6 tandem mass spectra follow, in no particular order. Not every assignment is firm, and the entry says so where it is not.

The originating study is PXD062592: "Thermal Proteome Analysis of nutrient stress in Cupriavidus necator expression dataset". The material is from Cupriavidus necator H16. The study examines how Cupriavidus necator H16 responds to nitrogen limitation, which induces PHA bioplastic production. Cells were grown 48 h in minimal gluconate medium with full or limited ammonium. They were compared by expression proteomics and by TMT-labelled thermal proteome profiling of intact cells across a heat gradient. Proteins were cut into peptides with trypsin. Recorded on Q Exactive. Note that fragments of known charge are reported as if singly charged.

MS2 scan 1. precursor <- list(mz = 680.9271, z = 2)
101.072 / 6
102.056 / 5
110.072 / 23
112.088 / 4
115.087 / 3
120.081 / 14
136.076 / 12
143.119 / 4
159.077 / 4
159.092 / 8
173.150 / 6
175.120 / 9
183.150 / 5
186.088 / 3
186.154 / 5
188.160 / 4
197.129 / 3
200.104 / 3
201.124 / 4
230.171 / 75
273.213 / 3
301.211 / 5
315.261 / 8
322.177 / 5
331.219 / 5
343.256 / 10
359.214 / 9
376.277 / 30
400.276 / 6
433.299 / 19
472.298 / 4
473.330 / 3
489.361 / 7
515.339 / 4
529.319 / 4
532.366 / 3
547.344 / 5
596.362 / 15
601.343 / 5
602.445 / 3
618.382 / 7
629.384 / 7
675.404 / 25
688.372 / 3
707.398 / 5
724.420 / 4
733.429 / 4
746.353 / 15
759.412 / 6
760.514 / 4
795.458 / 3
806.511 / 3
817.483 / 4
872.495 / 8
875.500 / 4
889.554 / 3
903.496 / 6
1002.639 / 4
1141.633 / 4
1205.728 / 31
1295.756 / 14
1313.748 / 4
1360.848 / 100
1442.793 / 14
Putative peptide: [+229.1629]-ELESALLK[+229.1629]
Estimated confidence: 90%
Elemental formula: C56[13C]8H111N11[15N]2O18; Bond coverage: 7 of 7; From protein: DUF4377 domain-containing protein (hslJ, Q0K7R5); Location: 132-139; Peptide ends: one end was not made by the enzyme
Fragment matches:
101.072 / 6 unknown
102.056 / 5 immonium E
110.072 / 23 unknown
112.088 / 4 unknown
115.087 / 3 unknown
120.081 / 14 unknown
136.076 / 12 unknown
143.119 / 4 unknown
159.077 / 4 unknown
159.092 / 8 unknown
173.150 / 6 unknown
175.120 / 9 unknown
183.150 / 5 unknown
186.088 / 3 unknown
186.154 / 5 unknown
188.160 / 4 unknown
197.129 / 3 unknown
200.104 / 3 unknown
201.124 / 4 unknown
230.171 / 75 tag ion
273.213 / 3 unknown
301.211 / 5 unknown
315.261 / 8 unknown
322.177 / 5 unknown
331.219 / 5 a_1
343.256 / 10 unknown
359.214 / 9 b_1
376.277 / 30 y_1
400.276 / 6 unknown
433.299 / 19 unknown
472.298 / 4 b_2
473.330 / 3 unknown
489.361 / 7 y_2
515.339 / 4 unknown
529.319 / 4 unknown
532.366 / 3 unknown
547.344 / 5 unknown
596.362 / 15 unknown
601.343 / 5 b_3
602.445 / 3 y_3
618.382 / 7 unknown
629.384 / 7 unknown
675.404 / 25 unknown
688.372 / 3 b_4
707.398 / 5 unknown
724.420 / 4 unknown
733.429 / 4 unknown
746.353 / 15 unknown
759.412 / 6 b_5
760.514 / 4 y_5
795.458 / 3 unknown
806.511 / 3 unknown
817.483 / 4 unknown
872.495 / 8 b_6
875.500 / 4 unknown
889.554 / 3 y_6
903.496 / 6 unknown
1002.639 / 4 y_7
1141.633 / 4 unknown
1205.728 / 31 unknown
1295.756 / 14 unknown
1313.748 / 4 unknown
1360.848 / 100 precursor
1442.793 / 14 unknown

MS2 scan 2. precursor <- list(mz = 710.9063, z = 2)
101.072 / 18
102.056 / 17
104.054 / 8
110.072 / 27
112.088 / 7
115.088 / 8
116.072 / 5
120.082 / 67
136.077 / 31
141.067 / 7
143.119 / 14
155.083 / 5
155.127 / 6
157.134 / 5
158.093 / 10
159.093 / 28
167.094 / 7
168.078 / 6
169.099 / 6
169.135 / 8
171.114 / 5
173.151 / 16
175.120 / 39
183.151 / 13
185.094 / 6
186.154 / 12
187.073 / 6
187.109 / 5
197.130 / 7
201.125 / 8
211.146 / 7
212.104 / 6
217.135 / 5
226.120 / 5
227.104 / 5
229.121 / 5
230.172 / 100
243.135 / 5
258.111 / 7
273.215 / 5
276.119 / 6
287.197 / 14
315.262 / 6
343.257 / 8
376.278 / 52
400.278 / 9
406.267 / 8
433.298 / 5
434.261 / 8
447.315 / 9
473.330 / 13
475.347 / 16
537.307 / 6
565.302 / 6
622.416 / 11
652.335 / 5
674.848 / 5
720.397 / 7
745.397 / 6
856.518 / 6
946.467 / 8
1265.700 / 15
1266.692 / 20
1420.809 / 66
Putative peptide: [+229.1629]-GFMSFFVK[+229.1629]
Estimated confidence: 99%
Elemental formula: C64[13C]8H107N11[15N]2O14S; Bond coverage: 7 of 7; From protein: Dihydrolipoyllysine-residue succinyltransferase component of 2-oxoglutarate dehydrogenase complex (sucB, P52993); Location: 244-251; Peptide ends: one end was not made by the enzyme
Fragment matches:
101.072 / 18 unknown
102.056 / 17 unknown
104.054 / 8 immonium M
110.072 / 27 unknown
112.088 / 7 unknown
115.088 / 8 unknown
116.072 / 5 unknown
120.082 / 67 immonium F
136.077 / 31 unknown
141.067 / 7 unknown
143.119 / 14 unknown
155.083 / 5 unknown
155.127 / 6 unknown
157.134 / 5 unknown
158.093 / 10 unknown
159.093 / 28 unknown
167.094 / 7 unknown
168.078 / 6 unknown
169.099 / 6 unknown
169.135 / 8 unknown
171.114 / 5 unknown
173.151 / 16 unknown
175.120 / 39 unknown
183.151 / 13 unknown
185.094 / 6 unknown
186.154 / 12 unknown
187.073 / 6 unknown
187.109 / 5 unknown
197.130 / 7 unknown
201.125 / 8 unknown
211.146 / 7 unknown
212.104 / 6 unknown
217.135 / 5 unknown
226.120 / 5 unknown
227.104 / 5 unknown
229.121 / 5 unknown
230.172 / 100 tag ion
243.135 / 5 unknown
258.111 / 7 unknown
273.215 / 5 unknown
276.119 / 6 unknown
287.197 / 14 b_1
315.262 / 6 unknown
343.257 / 8 unknown
376.278 / 52 y_1
400.278 / 9 unknown
406.267 / 8 a_2
433.298 / 5 unknown
434.261 / 8 b_2
447.315 / 9 unknown
473.330 / 13 unknown
475.347 / 16 y_2
537.307 / 6 a_3
565.302 / 6 b_3
622.416 / 11 y_3
652.335 / 5 b_4
674.848 / 5 unknown
720.397 / 7 unknown
745.397 / 6 unknown
856.518 / 6 y_5
946.467 / 8 b_6
1265.700 / 15 unknown
1266.692 / 20 unknown
1420.809 / 66 precursor

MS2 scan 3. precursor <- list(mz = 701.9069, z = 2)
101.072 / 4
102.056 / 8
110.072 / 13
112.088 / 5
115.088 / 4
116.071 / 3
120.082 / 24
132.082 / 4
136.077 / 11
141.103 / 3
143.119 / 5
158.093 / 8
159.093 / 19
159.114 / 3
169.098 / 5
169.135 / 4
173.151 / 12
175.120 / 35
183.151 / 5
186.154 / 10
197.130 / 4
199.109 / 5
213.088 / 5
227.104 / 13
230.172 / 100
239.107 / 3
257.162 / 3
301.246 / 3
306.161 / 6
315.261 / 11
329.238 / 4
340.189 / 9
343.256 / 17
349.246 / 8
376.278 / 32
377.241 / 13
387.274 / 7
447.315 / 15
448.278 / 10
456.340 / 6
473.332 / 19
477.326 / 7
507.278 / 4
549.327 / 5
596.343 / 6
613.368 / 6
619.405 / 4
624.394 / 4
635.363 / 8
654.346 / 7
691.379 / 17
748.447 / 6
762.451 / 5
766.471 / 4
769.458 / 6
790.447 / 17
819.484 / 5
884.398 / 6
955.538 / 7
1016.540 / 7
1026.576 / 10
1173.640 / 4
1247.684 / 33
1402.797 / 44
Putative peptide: [+229.1629]-FAWGVPELVR
Estimated confidence: 99%
Elemental formula: C65[13C]4H104N15[15N]O15; Bond coverage: 7 of 9; From protein: ABC transporter permease (H16_A2257, Q0K9G7); Location: 371-380; Peptide ends: one end was not made by the enzyme
Fragment matches:
101.072 / 4 unknown
102.056 / 8 immonium E
110.072 / 13 unknown
112.088 / 5 immonium R-17
115.088 / 4 unknown
116.071 / 3 unknown
120.082 / 24 immonium F
132.082 / 4 unknown
136.077 / 11 unknown
141.103 / 3 unknown
143.119 / 5 unknown
158.093 / 8 y_1-17
159.093 / 19 immonium W
159.114 / 3 unknown
169.098 / 5 unknown
169.135 / 4 unknown
173.151 / 12 unknown
175.120 / 35 y_1
183.151 / 5 unknown
186.154 / 10 unknown
197.130 / 4 unknown
199.109 / 5 unknown
213.088 / 5 unknown
227.104 / 13 unknown
230.172 / 100 tag ion
239.107 / 3 unknown
257.162 / 3 y_2-17
301.246 / 3 unknown
306.161 / 6 unknown
315.261 / 11 unknown
329.238 / 4 unknown
340.189 / 9 internal PEL
343.256 / 17 unknown
349.246 / 8 a_1
376.278 / 32 unknown
377.241 / 13 b_1
387.274 / 7 y_3
447.315 / 15 unknown
448.278 / 10 b_2
456.340 / 6 unknown
473.332 / 19 unknown
477.326 / 7 unknown
507.278 / 4 unknown
549.327 / 5 unknown
596.343 / 6 y_5-17
613.368 / 6 y_5
619.405 / 4 unknown
624.394 / 4 unknown
635.363 / 8 unknown
654.346 / 7 unknown
691.379 / 17 b_4
748.447 / 6 unknown
762.451 / 5 a_5
766.471 / 4 unknown
769.458 / 6 y_7
790.447 / 17 b_5
819.484 / 5 unknown
884.398 / 6 unknown
955.538 / 7 y_8
1016.540 / 7 b_7
1026.576 / 10 y_9
1173.640 / 4 unknown
1247.684 / 33 unknown
1402.797 / 44 unknown

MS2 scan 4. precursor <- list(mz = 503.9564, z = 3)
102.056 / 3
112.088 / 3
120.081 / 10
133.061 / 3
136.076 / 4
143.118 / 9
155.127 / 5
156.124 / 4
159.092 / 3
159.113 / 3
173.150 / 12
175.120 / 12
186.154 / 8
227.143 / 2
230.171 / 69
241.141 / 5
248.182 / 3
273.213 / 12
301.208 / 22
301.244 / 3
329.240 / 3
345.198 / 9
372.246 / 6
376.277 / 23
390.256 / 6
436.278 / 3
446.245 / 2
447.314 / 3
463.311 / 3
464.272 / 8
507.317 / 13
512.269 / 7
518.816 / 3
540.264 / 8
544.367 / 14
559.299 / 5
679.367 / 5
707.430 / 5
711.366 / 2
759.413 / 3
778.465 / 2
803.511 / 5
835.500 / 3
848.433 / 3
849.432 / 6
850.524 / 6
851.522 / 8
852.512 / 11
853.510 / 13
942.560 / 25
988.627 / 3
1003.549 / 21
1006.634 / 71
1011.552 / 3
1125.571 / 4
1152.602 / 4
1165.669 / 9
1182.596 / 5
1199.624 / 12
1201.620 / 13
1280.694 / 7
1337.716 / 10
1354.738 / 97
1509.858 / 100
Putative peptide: [+229.1629]-DEK[+229.1629]GDMK[+229.1629]
Estimated confidence: 85%
Elemental formula: C56[13C]12H115N12[15N]3O20S; Bond coverage: 5 of 6; From protein: ABC-type transporter, periplasmic component: HAAT family (livK2, Q0K7B6); Location: 372-378; Peptide ends: one end was not made by the enzyme
Fragment matches:
102.056 / 3 immonium E
112.088 / 3 unknown
120.081 / 10 unknown
133.061 / 3 unknown
136.076 / 4 unknown
143.118 / 9 unknown
155.127 / 5 unknown
156.124 / 4 unknown
159.092 / 3 unknown
159.113 / 3 unknown
173.150 / 12 unknown
175.120 / 12 unknown
186.154 / 8 unknown
227.143 / 2 unknown
230.171 / 69 tag ion
241.141 / 5 unknown
248.182 / 3 unknown
273.213 / 12 unknown
301.208 / 22 unknown
301.244 / 3 unknown
329.240 / 3 unknown
345.198 / 9 b_1
372.246 / 6 unknown
376.277 / 23 y_1
390.256 / 6 unknown
436.278 / 3 unknown
446.245 / 2 a_2
447.314 / 3 unknown
463.311 / 3 unknown
464.272 / 8 unknown
507.317 / 13 y_2
512.269 / 7 unknown
518.816 / 3 y_5^2
540.264 / 8 unknown
544.367 / 14 unknown
559.299 / 5 unknown
679.367 / 5 y_4
707.430 / 5 unknown
711.366 / 2 unknown
759.413 / 3 unknown
778.465 / 2 unknown
803.511 / 5 a_3
835.500 / 3 unknown
848.433 / 3 unknown
849.432 / 6 unknown
850.524 / 6 unknown
851.522 / 8 unknown
852.512 / 11 unknown
853.510 / 13 unknown
942.560 / 25 unknown
988.627 / 3 unknown
1003.549 / 21 b_5
1006.634 / 71 unknown
1011.552 / 3 unknown
1125.571 / 4 unknown
1152.602 / 4 unknown
1165.669 / 9 y_6
1182.596 / 5 unknown
1199.624 / 12 unknown
1201.620 / 13 unknown
1280.694 / 7 unknown
1337.716 / 10 unknown
1354.738 / 97 unknown
1509.858 / 100 precursor

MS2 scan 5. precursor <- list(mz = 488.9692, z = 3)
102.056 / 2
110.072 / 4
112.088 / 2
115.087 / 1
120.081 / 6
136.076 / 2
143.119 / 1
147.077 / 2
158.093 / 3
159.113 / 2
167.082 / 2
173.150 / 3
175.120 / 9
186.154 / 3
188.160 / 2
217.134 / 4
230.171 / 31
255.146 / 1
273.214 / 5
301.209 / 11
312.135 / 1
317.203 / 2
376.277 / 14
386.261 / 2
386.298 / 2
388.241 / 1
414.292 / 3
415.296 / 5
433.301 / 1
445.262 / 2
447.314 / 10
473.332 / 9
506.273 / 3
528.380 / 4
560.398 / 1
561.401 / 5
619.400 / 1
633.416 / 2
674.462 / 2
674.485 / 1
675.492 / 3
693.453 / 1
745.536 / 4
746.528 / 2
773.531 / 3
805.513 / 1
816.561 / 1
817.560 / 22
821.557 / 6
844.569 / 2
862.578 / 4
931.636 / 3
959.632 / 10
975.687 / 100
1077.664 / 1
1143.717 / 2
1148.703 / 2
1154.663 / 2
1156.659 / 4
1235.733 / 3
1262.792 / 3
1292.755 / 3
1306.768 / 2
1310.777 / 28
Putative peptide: [+229.1629]-SATIK[+229.1629]PSFR
Estimated confidence: 70%
Fragment matches:
102.056 / 2 unknown
110.072 / 4 unknown
112.088 / 2 immonium R-17
115.087 / 1 unknown
120.081 / 6 immonium F
136.076 / 2 unknown
143.119 / 1 unknown
147.077 / 2 unknown
158.093 / 3 y_1-17
159.113 / 2 unknown
167.082 / 2 unknown
173.150 / 3 unknown
175.120 / 9 y_1
186.154 / 3 unknown
188.160 / 2 unknown
217.134 / 4 unknown
230.171 / 31 tag ion
255.146 / 1 unknown
273.214 / 5 unknown
301.209 / 11 unknown
312.135 / 1 unknown
317.203 / 2 b_1
376.277 / 14 unknown
386.261 / 2 unknown
386.298 / 2 unknown
388.241 / 1 b_2
414.292 / 3 unknown
415.296 / 5 unknown
433.301 / 1 unknown
445.262 / 2 unknown
447.314 / 10 unknown
473.332 / 9 unknown
506.273 / 3 y_4
528.380 / 4 unknown
560.398 / 1 unknown
561.401 / 5 unknown
619.400 / 1 unknown
633.416 / 2 unknown
674.462 / 2 unknown
674.485 / 1 unknown
675.492 / 3 unknown
693.453 / 1 unknown
745.536 / 4 unknown
746.528 / 2 unknown
773.531 / 3 unknown
805.513 / 1 unknown
816.561 / 1 unknown
817.560 / 22 unknown
821.557 / 6 unknown
844.569 / 2 unknown
862.578 / 4 unknown
931.636 / 3 a_5
959.632 / 10 b_5
975.687 / 100 unknown
1077.664 / 1 y_7
1143.717 / 2 b_7
1148.703 / 2 y_8
1154.663 / 2 unknown
1156.659 / 4 unknown
1235.733 / 3 unknown
1262.792 / 3 unknown
1292.755 / 3 unknown
1306.768 / 2 unknown
1310.777 / 28 unknown

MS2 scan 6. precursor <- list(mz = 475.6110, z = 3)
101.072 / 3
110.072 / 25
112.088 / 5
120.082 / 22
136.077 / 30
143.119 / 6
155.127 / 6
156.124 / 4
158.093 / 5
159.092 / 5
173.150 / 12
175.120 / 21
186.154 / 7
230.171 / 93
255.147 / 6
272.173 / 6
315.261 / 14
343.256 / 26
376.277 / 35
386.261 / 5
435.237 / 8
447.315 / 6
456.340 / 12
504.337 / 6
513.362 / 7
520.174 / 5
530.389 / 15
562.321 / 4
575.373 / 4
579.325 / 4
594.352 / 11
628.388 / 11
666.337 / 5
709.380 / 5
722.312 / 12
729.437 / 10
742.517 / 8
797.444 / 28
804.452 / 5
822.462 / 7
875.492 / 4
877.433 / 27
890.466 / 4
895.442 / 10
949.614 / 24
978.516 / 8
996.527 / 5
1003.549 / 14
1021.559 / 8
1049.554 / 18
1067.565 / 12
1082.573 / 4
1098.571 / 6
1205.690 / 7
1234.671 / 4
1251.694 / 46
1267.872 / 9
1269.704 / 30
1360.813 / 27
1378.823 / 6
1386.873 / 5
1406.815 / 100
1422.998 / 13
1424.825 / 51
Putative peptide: [+229.1629]-IIGDAIAGAK[+229.1629], carrying a calcium ion in place of two protons (+37.947 Da) at an undetermined site
Estimated confidence: 90%
From protein: ABC-type transporter, periplasmic component: HAAT family (livK1, Q0K8G3); Location: 311-320
Fragment matches:
101.072 / 3 unknown
110.072 / 25 unknown
112.088 / 5 unknown
120.082 / 22 unknown
136.077 / 30 unknown
143.119 / 6 unknown
155.127 / 6 unknown
156.124 / 4 unknown
158.093 / 5 unknown
159.092 / 5 unknown
173.150 / 12 unknown
175.120 / 21 unknown
186.154 / 7 unknown
230.171 / 93 tag ion
255.147 / 6 unknown
272.173 / 6 unknown
315.261 / 14 a_1
343.256 / 26 b_1
376.277 / 35 y_1
386.261 / 5 unknown
435.237 / 8 unknown
447.315 / 6 y_2
456.340 / 12 b_2
504.337 / 6 y_3
513.362 / 7 b_3
520.174 / 5 unknown
530.389 / 15 unknown
562.321 / 4 unknown
575.373 / 4 y_4
579.325 / 4 unknown
594.352 / 11 unknown
628.388 / 11 unknown
666.337 / 5 b_4
709.380 / 5 unknown
722.312 / 12 unknown
729.437 / 10 unknown
742.517 / 8 unknown
797.444 / 28 unknown
804.452 / 5 unknown
822.462 / 7 unknown
875.492 / 4 unknown
877.433 / 27 unknown
890.466 / 4 unknown
895.442 / 10 y_7-17
949.614 / 24 unknown
978.516 / 8 b_8
996.527 / 5 unknown
1003.549 / 14 unknown
1021.559 / 8 a_9
1049.554 / 18 b_9
1067.565 / 12 unknown
1082.573 / 4 y_9
1098.571 / 6 unknown
1205.690 / 7 unknown
1234.671 / 4 unknown
1251.694 / 46 unknown
1267.872 / 9 unknown
1269.704 / 30 unknown
1360.813 / 27 unknown
1378.823 / 6 unknown
1386.873 / 5 unknown
1406.815 / 100 unknown
1422.998 / 13 unknown
1424.825 / 51 precursor